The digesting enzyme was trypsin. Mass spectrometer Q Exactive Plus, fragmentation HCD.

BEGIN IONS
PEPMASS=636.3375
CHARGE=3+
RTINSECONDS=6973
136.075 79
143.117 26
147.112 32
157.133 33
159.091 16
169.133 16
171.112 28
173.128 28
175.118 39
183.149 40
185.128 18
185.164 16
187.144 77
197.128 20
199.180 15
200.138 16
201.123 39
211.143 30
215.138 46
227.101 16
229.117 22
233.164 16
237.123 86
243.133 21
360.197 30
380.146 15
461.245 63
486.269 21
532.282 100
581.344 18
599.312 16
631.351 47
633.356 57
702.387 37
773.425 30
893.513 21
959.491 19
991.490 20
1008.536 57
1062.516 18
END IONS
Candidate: TLPIFQFTN[+0.9840]AAAVATGAGR (prob. 0.85) / TLPIFQ[+0.9840]FTNAAAVATGAGR (prob. 0.05)
Modifications: deamidation on N9
Chemical formula: C86H135N23O26
Theoretical neutral mass: 1905.9949 Da
Precursor mass error: -2.2 ppm
Matched intensity: 39%
Backbone bonds with an ion: 9 of 18
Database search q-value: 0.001
Measured neutral mass: 1905.991 Da
Matched peaks, assuming the first: y1 at 175.118 | a2 at 187.144 | b2-H2O at 197.128 | b2 at 215.138 | y4 at 360.197 | y5 at 461.245 | int(PIFQ) at 486.269 | y6 at 532.282 | y7 at 631.351 | y8 at 702.387 | y9 at 773.425 | y11 at 959.491